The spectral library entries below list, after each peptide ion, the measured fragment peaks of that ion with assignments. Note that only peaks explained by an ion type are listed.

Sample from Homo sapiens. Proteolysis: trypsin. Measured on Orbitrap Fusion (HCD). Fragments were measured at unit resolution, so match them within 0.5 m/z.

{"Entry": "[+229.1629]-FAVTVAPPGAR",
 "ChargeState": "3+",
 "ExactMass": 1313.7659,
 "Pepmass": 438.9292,
 "mz_values": [120.18, 175.13, 200.92, 249.35, 383.24, 400.29, 401.29, 433.33, 448.31, 449.35, 480.32, 497.39, 547.40, 568.35, 630.43, 648.42, 747.52],
 "intensity_values": [53, 30, 16, 27, 22, 80, 27, 14, 86, 28, 24, 100, 61, 35, 71, 79, 12],
 "ion": ["imm(F)", "y1", "y4++", "y5++", "y4-NH3", "y4", "y4 iso1", "parent-H2O+++", "b2", "b2 iso1", "y5-NH3", "y5", "b3", "y6", "b4-H2O", "b4", "b5"]}
Match probability: 99%

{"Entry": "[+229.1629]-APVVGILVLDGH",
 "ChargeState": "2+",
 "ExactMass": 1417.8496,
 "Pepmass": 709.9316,
 "mz_values": [156.12, 195.09, 213.18, 273.24, 301.28, 310.19, 327.25, 328.21, 383.79, 423.24, 441.30, 442.45, 469.49, 497.41, 540.31, 568.46, 579.48, 596.47, 653.49, 701.18, 766.60, 851.68, 879.64, 880.53, 978.75, 1091.78, 1206.86, 1263.89],
 "intensity_values": [83, 11, 67, 24, 40, 10, 9, 46, 24, 12, 36, 9, 13, 27, 18, 11, 15, 32, 100, 14, 95, 11, 90, 10, 56, 11, 20, 11],
 "ion": ["y1", "y2-H2O", "y2", "a1", "b1", "y3-H2O", "y6++", "y3", "y7++", "y4-H2O", "y4", "y4 iso1", "a3", "b3", "y5", "a4", "b4-NH3", "b4", "b5 or y6", "parent-H2O++", "y7 or b6", "a7", "b7", "b7 iso1", "b8", "b9", "b10", "b11"]}
Match probability: 99%

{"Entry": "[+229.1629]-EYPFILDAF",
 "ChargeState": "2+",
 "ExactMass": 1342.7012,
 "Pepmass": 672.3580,
 "mz_values": [120.10, 166.05, 237.15, 331.25, 359.22, 494.32, 522.31, 523.30, 619.37, 738.47, 766.48, 767.46, 851.58, 879.51, 880.44, 992.65, 1107.69],
 "intensity_values": [9, 18, 10, 2, 11, 4, 39, 3, 8, 17, 100, 8, 16, 41, 6, 3, 9],
 "ion": ["imm(F)", "y1", "y2", "a1", "b1", "a2", "b2", "b2 iso1", "b3", "a4", "b4", "b4 iso1", "a5", "b5", "b5 iso1", "b6", "b7"]}
Match probability: 99%